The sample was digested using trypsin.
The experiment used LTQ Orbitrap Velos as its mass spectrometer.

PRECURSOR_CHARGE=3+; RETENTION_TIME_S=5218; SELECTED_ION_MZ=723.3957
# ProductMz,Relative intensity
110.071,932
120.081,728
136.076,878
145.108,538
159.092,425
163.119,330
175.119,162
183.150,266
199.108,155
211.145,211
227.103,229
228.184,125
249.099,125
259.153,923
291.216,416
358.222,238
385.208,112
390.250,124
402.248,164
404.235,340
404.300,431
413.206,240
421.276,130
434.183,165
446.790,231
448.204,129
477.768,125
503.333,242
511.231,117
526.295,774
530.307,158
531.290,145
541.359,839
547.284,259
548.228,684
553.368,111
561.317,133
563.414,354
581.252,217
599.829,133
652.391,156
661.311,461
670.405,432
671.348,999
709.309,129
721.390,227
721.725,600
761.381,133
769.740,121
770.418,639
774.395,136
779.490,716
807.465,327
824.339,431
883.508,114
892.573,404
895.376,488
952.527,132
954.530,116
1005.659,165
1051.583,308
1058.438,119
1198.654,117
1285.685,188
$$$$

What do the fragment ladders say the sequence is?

With a charge of 3+, the precursor at m/z 723.3957 amounts to 2167.165 Da as a neutral molecule.

y ladder, read from the C-terminal end, beginning with water plus a proton (19.018):
y1 291.216: +272.198 = K(+144.10)
y2 404.300: +113.084 = L/I
y3 541.359: +137.059 = H
y4 670.405: +129.046 = E
y5 807.465: +137.060 = H
y6 954.530: +147.065 = F
y7 1051.583: +97.053 = P
y8 1198.654: +147.071 = F
y9 1285.685: +87.031 = S
From the last y ion up to MH+: 882.49 = an open gap

Here is the b series, read from the N-terminus and starting from a proton (1.007):
b1 259.153: +258.146 = N with the terminal +144.10
b2 358.222: +99.069 = V
b(n) 671.348: +313.126 = an open gap
b(n) 770.418: +99.070 = V
b(n) 883.508: +113.090 = L/I

So far the sequence reads [+144.1021]-NV[313.126 Da]VLSFPFHEHLK[+144.1021], with masses in place of the unread parts. I and L are not distinguished.

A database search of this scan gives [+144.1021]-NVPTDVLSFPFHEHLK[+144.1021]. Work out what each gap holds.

The gap of 313.126 is PTD, calculated 313.127.
Its calculated mass is 2167.167 Da, and the precursor gives 2167.165.

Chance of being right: 99%
Labelled peaks: [(110.071, "immonium H"), (120.081, "immonium F"), (145.108, "tag ion"), (199.108, "internal PT"), (259.153, "b(1)"), (291.216, "y(1)"), (358.222, "b(2)"), (404.235, "y(5)^2"), (404.300, "y(2)"), (413.206, "internal VPTD"), (477.768, "y(6)^2"), (511.231, "internal PFHE"), (526.295, "y(7)^2"), (541.359, "y(3)"), (599.829, "y(8)^2"), (652.391, "y(4)-H2O"), (670.405, "y(4)"), (671.348, "b(5)"), (761.381, "internal PFHEHL"), (770.418, "b(6)"), (807.465, "y(5)"), (883.508, "b(7)"), (952.527, "b(8)-H2O"), (954.530, "y(6)"), (1051.583, "y(7)"), (1198.654, "y(8)"), (1285.685, "y(9)")]